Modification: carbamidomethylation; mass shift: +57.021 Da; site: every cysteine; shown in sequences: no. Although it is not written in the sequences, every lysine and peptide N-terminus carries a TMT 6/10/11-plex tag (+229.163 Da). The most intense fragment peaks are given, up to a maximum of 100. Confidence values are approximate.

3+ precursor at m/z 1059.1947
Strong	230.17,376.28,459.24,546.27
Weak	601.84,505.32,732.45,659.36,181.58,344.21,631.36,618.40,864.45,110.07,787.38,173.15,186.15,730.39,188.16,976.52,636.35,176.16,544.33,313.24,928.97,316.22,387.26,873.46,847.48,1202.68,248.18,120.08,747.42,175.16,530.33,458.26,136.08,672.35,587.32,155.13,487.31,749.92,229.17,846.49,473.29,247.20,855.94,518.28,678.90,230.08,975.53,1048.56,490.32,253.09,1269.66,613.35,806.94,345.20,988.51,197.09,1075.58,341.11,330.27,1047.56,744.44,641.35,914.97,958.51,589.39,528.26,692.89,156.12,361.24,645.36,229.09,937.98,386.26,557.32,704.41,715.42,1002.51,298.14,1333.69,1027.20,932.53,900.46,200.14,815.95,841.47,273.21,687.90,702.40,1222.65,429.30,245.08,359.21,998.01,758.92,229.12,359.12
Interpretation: NDSIAKDS[Phospho]LNNDEFVENNLEK
Probability correct: 0.99
Modified residues: phosphorylation on S8
Calculated mass: 3174.5691 Da
Precursor mass error: -2.1 ppm
Explained intensity: 65%
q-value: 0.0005
Identified fragments: imm F 120.08, int(NN) 229.09, int(VE) 229.12, int(ND) 230.08, tag ion 230.17, int(DE) 245.08, a1 316.22, int(NDE-H2O) 341.11, b1 344.21, int(NDE) 359.12, y1 376.28, int(AK) 429.30, b2 459.24, int(KD) 473.29, y2-H2O 487.31, y2 505.32, a3 518.28, b3-H2O 528.26, b6^2+ 544.33, b3 546.27, b7^2+ 601.84, y3 618.40, a4 631.36, b8-H3PO4^2+ 636.35, b4-H2O 641.35, b4 659.36, b9-H3PO4^2+ 692.89, a5 702.40, y4-NH3 715.42, b5 730.39, y4 732.45, b10-H3PO4^2+ 749.92, b11-H3PO4^2+ 806.94, y5 846.49, b12-H3PO4^2+ 864.45, b13-H3PO4^2+ 928.97, y6-NH3 958.51, y6 975.53, b14-H3PO4^2+ 1002.51, b7 1202.68, y9-NH3 1333.69

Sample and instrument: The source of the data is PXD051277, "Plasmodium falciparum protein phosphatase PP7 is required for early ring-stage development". The sample comes from Plasmodium falciparum 3D7. Recorded for this sample: strain: 3D7 DiCre PP7-HA:loxP; material: schizonts (saponin-lysed parasite pellet); medium: RPMI 1640 with Albumax II in human erythrocytes; extract: SMOAC phosphopeptide enrichment, basic reversed-phase fractionation; tmt channels: vehicle (DMSO) vs rapamycin-induced PP7 disruption, 5 each; fraction: fraction 4. Digestion of the proteins employed trypsin. Peptides were fragmented with HCD and the spectra were recorded on Orbitrap Eclipse.